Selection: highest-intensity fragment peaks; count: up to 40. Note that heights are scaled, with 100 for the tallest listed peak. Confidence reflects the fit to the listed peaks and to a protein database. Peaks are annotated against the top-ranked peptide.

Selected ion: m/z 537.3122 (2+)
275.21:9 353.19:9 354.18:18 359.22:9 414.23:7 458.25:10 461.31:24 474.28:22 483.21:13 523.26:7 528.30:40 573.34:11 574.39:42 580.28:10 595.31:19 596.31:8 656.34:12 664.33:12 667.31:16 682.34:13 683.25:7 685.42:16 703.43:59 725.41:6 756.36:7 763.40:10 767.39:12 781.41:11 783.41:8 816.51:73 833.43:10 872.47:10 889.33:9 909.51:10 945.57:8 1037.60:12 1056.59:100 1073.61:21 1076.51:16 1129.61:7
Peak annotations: y2+ = 275.21, b3-H2O+ = 353.19, y4+ = 461.31, b4-NH3+ = 483.21, precursor-H2O++ = 528.30, y5+ = 574.39, b5-H2O+ = 595.31, b6-H2O+ = 682.34, y6-H2O+ = 685.42, y6+ = 703.43, b7-H2O+ = 781.41, y7+ = 816.51, b8-H2O+ = 909.51, y8+ = 945.57
Best match: QELELSVKK
Posterior probability: 0.99
Formula: C47H84N12O16; Theoretical neutral mass: 1072.6128 Da; Explained intensity: 48%; Bonds covered: 6 of 8; From protein: UTP--glucose-1-phosphate uridylyltransferase (UGP2, Q16851); Taxon: Homo sapiens; Stretches of unproven order: S6-V7

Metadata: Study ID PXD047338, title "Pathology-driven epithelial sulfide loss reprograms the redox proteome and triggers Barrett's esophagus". The analysed material came from Homo sapiens. Sample conditions: material: esophageal biopsy. Proteolytic enzyme: trypsin. Note that the instrument was timsTOF Pro 2.